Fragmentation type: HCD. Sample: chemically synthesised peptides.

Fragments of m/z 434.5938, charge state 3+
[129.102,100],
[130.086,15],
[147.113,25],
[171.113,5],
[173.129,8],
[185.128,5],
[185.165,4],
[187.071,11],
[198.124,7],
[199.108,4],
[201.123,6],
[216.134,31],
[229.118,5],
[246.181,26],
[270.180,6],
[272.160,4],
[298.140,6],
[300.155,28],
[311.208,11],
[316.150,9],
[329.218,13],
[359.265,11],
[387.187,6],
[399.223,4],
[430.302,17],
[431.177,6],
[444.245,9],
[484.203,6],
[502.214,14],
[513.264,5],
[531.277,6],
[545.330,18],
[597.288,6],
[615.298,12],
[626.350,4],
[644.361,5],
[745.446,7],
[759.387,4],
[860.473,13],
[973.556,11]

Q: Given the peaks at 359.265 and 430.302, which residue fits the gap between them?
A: The separation is 71.037, consistent with alanine (A) at residue mass 71.037.

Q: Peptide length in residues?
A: 12 residues long.

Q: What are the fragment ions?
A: 147.11 is y1 | 246.18 is y2 | 359.27 is y3 | 430.30 is y4 | 545.33 is y5 | 745.45 is y7 | 860.47 is y8 | 973.56 is y9 | 201.12 is b2 | 329.22 is b3 | 644.36 is b6 | 129.10 is y1-18 | 130.09 is y1-17 | 311.21 is b3-18 | 626.35 is b6-18 | 173.13 is a2 | 298.14 is internal IDS-18 | 300.16 is internal LDA | 316.15 is internal IDS | 387.19 is internal SLDA | 399.22 is internal DALV | 431.18 is internal DSLD | 444.25 is internal SKID

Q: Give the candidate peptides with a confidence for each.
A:
* ISKIDSLDALVK	0.99